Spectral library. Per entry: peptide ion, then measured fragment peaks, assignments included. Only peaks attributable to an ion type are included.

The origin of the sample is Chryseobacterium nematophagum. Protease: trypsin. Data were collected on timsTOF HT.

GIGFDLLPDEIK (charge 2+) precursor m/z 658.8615
320.12  77 int(GFD)
342.13  48 int(PDE)
389.24  34 y3
433.21  38 int(IGFD)
455.21  55 int(LPDE)
472.22  55 b5-18
490.23  36 b5
585.30  45 b6-18
601.32  999 y5
630.35  18 y11^2+
696.40  23 y6-18
697.38  40 y6-17
714.41  312 y6
827.49  252 y7
942.52  379 y8
1089.59  75 y9
1128.60  44 y10-18
1146.60  382 y10
Confidence in the match: 0.99

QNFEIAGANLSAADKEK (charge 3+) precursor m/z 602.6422
314.15  52 int(AGAN)
345.14  61 int(SAAD)
373.15  168 b3-17
404.25  79 y3
501.21  150 b4-18
502.19  173 b4-17
519.22  96 b4
519.28  76 y4
590.32  216 y5
614.29  139 b5-18
632.30  118 b5
644.35  164 y13^2+
661.35  420 y6
685.33  101 b6-18
703.34  88 b6
730.38  61 y7-18
742.34  245 b7-18
748.38  999 y7
760.36  92 b7
813.39  163 b8-18
831.39  65 b8
861.47  299 y8
927.43  76 b9-18
945.45  82 b9
958.49  60 y9-17
975.51  66 y9
1103.57  374 y11
1157.58  120 y12-17
1174.61  379 y12
1563.81  119 y15
1660.82  49 y16-17
Confidence in the match: 0.99

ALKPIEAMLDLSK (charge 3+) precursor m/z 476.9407
347.23  108 y3
362.22  62 b7^2+
444.25  64 y4-18
462.26  477 y4
523.36  308 b5
575.34  999 y5
652.40  362 b6
706.38  830 y6
723.44  523 b7
777.42  702 y7
826.49  50 a8
854.49  143 b8
888.45  82 y8-18
1098.60  46 y10-18
1116.60  121 y10
1226.67  325 y11-18
1244.70  245 y11
Confidence in the match: 0.99